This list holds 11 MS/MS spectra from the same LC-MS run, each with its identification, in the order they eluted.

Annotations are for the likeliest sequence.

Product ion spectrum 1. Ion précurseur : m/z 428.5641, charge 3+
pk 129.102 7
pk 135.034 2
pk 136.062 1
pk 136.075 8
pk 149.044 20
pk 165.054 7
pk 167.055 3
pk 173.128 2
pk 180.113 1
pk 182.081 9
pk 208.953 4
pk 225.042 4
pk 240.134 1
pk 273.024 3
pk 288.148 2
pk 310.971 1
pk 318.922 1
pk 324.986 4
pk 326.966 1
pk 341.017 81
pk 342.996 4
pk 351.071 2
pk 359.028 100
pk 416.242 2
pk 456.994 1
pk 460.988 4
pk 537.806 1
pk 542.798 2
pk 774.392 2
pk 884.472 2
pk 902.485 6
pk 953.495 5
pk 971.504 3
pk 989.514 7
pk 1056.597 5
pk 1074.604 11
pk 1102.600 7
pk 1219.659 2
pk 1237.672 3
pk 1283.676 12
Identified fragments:
mz,ion
1283.676,prec
1074.604,a9
182.081,y1
136.075,immonium Y
1102.600,b9
989.514,b8
902.485,b7
971.504,b8-H2O
884.472,b7-H2O
774.392,b6
416.242,b3
288.148,b2
542.798,b9-H2O++
Assignment: RMKETQKSIY (90%)
Bond coverage: 6 of 9
Precursor neutral mass: 1282.670 Da

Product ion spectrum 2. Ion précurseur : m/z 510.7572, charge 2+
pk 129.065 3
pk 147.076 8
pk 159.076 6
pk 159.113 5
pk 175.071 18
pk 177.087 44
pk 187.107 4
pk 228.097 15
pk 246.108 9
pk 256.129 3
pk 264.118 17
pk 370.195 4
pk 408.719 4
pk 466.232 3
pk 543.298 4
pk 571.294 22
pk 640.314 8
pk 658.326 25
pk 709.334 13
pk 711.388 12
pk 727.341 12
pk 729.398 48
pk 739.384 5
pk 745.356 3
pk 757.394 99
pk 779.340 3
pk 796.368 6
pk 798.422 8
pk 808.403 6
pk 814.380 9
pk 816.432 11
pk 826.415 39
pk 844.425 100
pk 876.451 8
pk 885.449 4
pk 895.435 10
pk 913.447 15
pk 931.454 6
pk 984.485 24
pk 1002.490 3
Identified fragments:
mz,ion
844.425,b10
757.394,b9
729.398,a9
177.087,y2
826.415,b10-H2O
658.326,b8
571.294,b7
175.071,SS internal
264.118,y3
913.447,b11-H2O
816.432,a10
246.108,y3-H2O
876.451,y10
147.076,SS-CO internal
640.314,b8-H2O
159.076,y2-H2O
931.454,b11
159.113,VS-CO internal
739.384,b9-H2O
370.195,b9-H2O++
187.107,VS internal
543.298,a7
466.232,b11++
Assignment: GSGGRGVSVSSA (99%)
Bond coverage: 6 of 11
Precursor neutral mass: 1019.500 Da

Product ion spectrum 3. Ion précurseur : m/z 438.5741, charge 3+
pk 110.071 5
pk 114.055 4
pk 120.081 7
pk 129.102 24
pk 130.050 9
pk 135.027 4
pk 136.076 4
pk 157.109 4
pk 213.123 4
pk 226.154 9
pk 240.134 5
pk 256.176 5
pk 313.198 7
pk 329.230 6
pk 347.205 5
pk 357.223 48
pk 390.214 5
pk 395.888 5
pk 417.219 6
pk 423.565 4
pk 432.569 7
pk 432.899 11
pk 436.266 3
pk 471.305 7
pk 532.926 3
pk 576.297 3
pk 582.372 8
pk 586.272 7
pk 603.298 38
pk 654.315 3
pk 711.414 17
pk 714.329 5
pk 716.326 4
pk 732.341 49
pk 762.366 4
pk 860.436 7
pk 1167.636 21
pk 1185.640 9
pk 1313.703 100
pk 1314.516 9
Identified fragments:
mz,ion
1313.703,prec
732.341,y5
357.223,b3
603.298,y4
1167.636,b9
711.414,b6
432.899,prec-NH3+++
130.050,y1-NH3
226.154,PK internal
582.372,b5
432.569,prec-H2O+++
120.081,b2-NH3++
860.436,y6
586.272,y4-NH3
329.230,a3
417.219,y3
714.329,y5-H2O
256.176,b2
347.205,b6-H2O++
436.266,b4-H2O
Assignment: RVTPKEWRNQ (99%)
Bond coverage: 7 of 9
Precursor neutral mass: 1312.700 Da

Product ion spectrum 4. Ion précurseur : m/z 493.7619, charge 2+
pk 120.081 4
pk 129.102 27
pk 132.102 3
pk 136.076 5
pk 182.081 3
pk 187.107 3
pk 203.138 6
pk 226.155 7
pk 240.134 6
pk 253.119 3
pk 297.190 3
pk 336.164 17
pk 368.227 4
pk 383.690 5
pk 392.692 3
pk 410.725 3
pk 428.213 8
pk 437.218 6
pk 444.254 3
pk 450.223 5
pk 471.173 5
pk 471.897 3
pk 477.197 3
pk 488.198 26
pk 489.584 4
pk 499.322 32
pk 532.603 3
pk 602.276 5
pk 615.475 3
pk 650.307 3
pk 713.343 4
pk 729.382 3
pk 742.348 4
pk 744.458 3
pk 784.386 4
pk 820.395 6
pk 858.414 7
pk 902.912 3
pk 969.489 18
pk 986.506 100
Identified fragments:
mz,ion
986.506,prec
499.322,y5
488.198,b4
428.213,b8++
858.414,y8
240.134,b2-H2O
203.138,y2
471.173,b4-NH3
383.690,b7-H2O++
784.386,b7
713.343,b6
368.227,PKAA internal
297.190,PKA internal
729.382,y7
392.692,b7++
132.102,y1
Assignment: KEDDPKAAL (99%)
Bond coverage: 6 of 8
Precursor neutral mass: 985.509 Da

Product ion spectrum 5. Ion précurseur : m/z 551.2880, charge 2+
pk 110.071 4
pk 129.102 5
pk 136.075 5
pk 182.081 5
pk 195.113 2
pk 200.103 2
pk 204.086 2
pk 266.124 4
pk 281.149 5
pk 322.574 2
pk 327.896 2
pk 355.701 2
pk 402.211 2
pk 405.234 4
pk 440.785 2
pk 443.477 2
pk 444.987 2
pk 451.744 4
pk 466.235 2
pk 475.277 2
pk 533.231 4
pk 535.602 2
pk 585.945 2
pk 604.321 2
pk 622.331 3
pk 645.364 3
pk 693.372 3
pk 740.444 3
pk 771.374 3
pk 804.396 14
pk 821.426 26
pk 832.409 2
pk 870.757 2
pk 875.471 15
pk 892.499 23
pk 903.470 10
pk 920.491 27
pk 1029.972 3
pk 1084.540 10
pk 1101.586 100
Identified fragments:
mz,ion
920.491,b8
821.426,b7
892.499,a8
804.396,b7-NH3
903.470,b8-NH3
136.075,immonium Y
281.149,y2
182.081,y1
451.744,b8-H2O++
266.124,b2
110.071,immonium H
693.372,b6
622.331,b5
604.321,b5-H2O
475.277,b4-H2O
402.211,b7-H2O++
Assignment: HQKVEAQVY (99%)
Bond coverage: 5 of 8
Precursor neutral mass: 1100.561 Da

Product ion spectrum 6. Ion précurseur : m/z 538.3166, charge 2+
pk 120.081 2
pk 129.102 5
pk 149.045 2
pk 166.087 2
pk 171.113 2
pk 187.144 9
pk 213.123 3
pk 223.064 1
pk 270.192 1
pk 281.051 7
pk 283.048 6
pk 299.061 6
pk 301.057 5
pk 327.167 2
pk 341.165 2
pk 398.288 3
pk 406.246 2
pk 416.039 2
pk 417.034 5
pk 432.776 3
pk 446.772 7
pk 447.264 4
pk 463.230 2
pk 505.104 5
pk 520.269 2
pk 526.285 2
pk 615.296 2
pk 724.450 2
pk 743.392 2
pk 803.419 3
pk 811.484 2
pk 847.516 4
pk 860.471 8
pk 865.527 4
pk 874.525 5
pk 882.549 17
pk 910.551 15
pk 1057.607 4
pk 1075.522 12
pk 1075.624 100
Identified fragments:
mz,ion
1075.624,prec
910.551,b8
446.772,b8-H2O++
447.264,b8-NH3++
398.288,b3
406.246,b7++
166.087,y1
724.450,b6
811.484,b7
120.081,immonium F
270.192,b2
Assignment: RIKPTQSVF (99%)
Bond coverage: 5 of 8
Precursor neutral mass: 1074.619 Da

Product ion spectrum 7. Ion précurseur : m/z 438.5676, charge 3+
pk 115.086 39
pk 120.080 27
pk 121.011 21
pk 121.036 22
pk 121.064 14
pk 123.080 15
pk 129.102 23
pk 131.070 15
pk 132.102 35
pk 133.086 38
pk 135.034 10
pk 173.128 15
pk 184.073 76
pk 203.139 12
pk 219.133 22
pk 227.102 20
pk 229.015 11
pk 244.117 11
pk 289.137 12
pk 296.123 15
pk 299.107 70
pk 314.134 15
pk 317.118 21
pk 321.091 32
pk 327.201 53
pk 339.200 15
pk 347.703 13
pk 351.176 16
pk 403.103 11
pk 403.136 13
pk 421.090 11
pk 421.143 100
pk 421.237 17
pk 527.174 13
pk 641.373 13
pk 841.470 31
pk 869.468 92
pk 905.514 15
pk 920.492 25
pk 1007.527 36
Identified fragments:
mz,ion
869.468,b7
132.102,y1
841.470,a7
219.133,y2
Assignment: REKQPMVPESL (90%)
Bond coverage: 3 of 10
Precursor neutral mass: 1312.681 Da

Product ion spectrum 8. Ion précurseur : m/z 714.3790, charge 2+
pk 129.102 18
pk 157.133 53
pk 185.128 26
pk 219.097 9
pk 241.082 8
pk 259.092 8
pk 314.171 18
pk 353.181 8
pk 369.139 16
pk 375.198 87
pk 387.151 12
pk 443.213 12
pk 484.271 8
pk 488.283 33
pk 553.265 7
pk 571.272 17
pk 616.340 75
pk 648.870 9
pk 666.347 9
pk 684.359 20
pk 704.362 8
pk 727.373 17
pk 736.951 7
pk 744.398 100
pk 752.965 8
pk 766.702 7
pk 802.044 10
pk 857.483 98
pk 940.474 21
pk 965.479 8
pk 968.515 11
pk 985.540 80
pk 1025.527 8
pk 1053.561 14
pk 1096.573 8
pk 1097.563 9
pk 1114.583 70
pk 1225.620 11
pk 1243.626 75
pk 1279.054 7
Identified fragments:
mz,ion
744.398,y6
857.483,y7
375.198,y3
985.540,y8
616.340,y5
1243.626,y10
1114.583,y9
157.133,a2
488.283,y4
185.128,b2
940.474,b8
684.359,b6
314.171,b3
727.373,y6-NH3
571.272,b5
369.139,EEQ-H2O internal
1053.561,b9
387.151,EEQ internal
443.213,b4
1225.620,y10-H2O
968.515,y8-NH3
666.347,b6-H2O
219.097,y2
1097.563,y9-NH3
259.092,EE internal
1096.573,y9-H2O
241.082,EE-H2O internal
484.271,y8-H2O++
553.265,b5-H2O
Assignment: ALEEQLQQIRAE (99%)
Bond coverage: 9 of 11
Precursor neutral mass: 1426.743 Da

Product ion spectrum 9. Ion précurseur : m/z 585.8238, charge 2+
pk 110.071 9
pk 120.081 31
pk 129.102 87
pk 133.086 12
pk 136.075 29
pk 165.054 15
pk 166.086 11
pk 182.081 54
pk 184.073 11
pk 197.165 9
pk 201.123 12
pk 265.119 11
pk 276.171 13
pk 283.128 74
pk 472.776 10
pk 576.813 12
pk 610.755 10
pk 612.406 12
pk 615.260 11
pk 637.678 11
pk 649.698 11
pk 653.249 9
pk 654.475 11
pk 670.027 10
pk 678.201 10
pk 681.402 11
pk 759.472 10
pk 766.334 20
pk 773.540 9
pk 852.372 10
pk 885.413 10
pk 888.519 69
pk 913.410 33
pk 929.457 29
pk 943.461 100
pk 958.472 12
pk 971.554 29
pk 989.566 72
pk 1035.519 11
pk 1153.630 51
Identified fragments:
mz,ion
283.128,y2
989.566,b8
888.519,b7
182.081,y1
120.081,immonium F
929.457,y7
971.554,b8-H2O
136.075,immonium Y
576.813,prec-H2O++
612.406,b5
265.119,y2-H2O
759.472,b6
Assignment: KIKLEFETY (99%)
Bond coverage: 5 of 8
Precursor neutral mass: 1169.633 Da

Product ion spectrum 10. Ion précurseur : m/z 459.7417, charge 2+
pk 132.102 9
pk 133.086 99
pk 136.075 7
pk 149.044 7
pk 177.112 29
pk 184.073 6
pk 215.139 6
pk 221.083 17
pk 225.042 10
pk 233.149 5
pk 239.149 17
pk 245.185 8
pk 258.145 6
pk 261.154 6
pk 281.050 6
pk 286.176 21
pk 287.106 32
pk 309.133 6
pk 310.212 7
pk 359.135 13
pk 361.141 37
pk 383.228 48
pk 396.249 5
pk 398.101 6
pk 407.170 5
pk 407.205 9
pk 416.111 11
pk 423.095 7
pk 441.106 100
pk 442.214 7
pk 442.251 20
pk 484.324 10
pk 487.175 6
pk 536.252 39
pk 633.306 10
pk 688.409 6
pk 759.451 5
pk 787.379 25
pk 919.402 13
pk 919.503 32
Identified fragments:
mz,ion
383.228,y4
536.252,b4
787.379,b7
286.176,y3
633.306,b5
132.102,y1
258.145,b2
Assignment: KEFMPPGL (95%)
Bond coverage: 4 of 7
Precursor neutral mass: 917.469 Da

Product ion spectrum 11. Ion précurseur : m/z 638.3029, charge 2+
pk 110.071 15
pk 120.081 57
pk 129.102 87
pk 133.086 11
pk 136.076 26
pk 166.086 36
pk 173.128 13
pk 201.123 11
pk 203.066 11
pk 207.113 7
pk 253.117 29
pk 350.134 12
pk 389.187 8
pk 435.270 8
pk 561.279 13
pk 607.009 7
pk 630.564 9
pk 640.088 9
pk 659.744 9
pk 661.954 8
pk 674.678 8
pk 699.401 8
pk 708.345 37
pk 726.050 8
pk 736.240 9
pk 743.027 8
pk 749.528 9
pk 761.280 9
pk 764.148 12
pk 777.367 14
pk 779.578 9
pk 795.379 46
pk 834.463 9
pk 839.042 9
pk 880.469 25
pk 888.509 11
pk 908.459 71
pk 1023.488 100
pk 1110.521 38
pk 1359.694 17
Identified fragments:
mz,ion
1023.488,b8
908.459,b7
120.081,immonium F
795.379,b6
1110.521,b9
708.345,b5
166.086,y1
253.117,y2
880.469,a7
777.367,b6-H2O
561.279,b4
173.128,SI-CO internal
350.134,y3-H2O
203.066,DS internal
201.123,SI internal
389.187,b6-H2O++
Assignment: RQFEFSIDSF (99%)
Bond coverage: 6 of 9
Precursor neutral mass: 1274.591 Da

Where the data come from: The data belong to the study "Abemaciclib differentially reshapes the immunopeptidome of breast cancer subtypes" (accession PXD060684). Derived from Homo sapiens. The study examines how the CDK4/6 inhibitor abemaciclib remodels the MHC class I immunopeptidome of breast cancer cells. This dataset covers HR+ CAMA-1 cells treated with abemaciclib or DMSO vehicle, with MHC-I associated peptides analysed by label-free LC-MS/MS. The sample: strain: CAMA-1; material: cell line; health: breast adenocarcinoma (HR+); treatment: abemaciclib. Measurement was carried out with no protease digestion. The instrument in this experiment was LTQ FT.